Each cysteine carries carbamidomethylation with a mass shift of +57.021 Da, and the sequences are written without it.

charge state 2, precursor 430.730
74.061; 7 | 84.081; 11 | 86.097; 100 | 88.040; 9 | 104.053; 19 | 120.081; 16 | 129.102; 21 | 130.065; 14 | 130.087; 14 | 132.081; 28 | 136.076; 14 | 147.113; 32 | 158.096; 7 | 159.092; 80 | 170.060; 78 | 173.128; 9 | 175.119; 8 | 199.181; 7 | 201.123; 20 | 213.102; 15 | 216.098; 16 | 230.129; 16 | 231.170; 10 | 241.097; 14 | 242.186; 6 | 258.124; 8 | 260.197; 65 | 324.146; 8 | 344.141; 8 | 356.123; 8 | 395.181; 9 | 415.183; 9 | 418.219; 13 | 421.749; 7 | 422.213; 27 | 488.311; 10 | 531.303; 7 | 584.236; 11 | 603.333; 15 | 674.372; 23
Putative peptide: WADLDLK (99%)
Molecular formula: C40H61N9O12
Calculated monoisotopic mass: 859.4440 Da
Share of listed intensity explained: 56%
Bonds covered: 5 of 6
Protein: Glucose-methanol-choline oxidoreductase N-terminal domain-containing protein (PSYICH_LOCUS8790, A0A9P0GFY0)
Neutral mass: 859.445 Da
Explained peaks: 147.11 = y1 | 260.20 = y2 | 488.31 = y4 | 603.33 = y5 | 674.37 = y6 | 258.12 = b2 | 129.10 = y1-H2O | 130.09 = y1-NH3 | 242.19 = y2-H2O | 230.13 = a2 | 422.21 = precursor-NH3²⁺ | 415.18 = int. ADLD | 84.08 = K-NH3 immonium | 86.10 = L/I immonium | 88.04 = D immonium | 159.09 = W immonium

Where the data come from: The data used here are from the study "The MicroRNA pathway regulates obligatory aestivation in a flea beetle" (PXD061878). The analysed material came from Psylliodes chrysocephalus. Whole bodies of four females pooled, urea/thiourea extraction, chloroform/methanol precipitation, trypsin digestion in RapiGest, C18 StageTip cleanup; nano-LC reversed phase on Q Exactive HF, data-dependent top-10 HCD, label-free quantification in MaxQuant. Sample conditions: material: whole body, adult females (pool of 4). Peptides were produced with trypsin as the protease. Fragmentation = HCD.